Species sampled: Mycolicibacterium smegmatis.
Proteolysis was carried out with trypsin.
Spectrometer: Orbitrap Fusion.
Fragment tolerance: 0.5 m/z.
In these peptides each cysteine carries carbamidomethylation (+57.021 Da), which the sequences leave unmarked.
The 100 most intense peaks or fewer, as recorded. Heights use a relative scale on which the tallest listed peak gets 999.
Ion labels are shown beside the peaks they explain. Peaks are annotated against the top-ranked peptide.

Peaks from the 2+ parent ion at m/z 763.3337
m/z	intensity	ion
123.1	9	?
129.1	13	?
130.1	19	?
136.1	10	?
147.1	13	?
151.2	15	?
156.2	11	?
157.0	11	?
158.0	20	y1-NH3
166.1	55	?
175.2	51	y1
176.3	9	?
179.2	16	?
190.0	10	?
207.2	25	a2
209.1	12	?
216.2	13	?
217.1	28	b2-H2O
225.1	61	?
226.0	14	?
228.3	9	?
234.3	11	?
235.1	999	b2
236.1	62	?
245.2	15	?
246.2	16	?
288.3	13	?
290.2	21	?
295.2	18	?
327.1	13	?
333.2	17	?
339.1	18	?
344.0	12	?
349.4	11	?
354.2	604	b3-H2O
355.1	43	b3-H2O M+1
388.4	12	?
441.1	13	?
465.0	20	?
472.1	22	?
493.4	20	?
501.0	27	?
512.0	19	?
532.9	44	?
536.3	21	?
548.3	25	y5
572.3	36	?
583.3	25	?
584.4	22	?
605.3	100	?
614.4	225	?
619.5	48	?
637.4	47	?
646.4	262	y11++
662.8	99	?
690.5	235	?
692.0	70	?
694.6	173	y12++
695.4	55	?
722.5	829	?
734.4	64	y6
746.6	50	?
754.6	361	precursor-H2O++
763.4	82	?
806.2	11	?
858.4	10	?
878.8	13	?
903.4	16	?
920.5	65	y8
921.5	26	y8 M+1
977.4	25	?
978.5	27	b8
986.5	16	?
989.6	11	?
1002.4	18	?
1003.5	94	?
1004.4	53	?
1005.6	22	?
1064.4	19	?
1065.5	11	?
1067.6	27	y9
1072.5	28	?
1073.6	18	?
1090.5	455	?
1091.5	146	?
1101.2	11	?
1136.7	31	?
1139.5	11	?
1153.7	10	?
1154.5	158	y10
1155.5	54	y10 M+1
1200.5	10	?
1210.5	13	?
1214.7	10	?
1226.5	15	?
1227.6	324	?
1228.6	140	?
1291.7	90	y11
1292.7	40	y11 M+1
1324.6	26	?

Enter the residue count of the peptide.
13 residues in total.

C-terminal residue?
Arginine [R].

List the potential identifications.
HPHSM[+15.9949]GEWSQASR
Reliability: high

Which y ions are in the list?
y1, y5, y6, y8, y9, y10, y11 and y12.

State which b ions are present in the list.
b2 and b8.

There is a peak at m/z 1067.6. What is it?
Peak at m/z 1067.6, assigned y9: the last 9 residues (MGEWSQASR), charge 1+.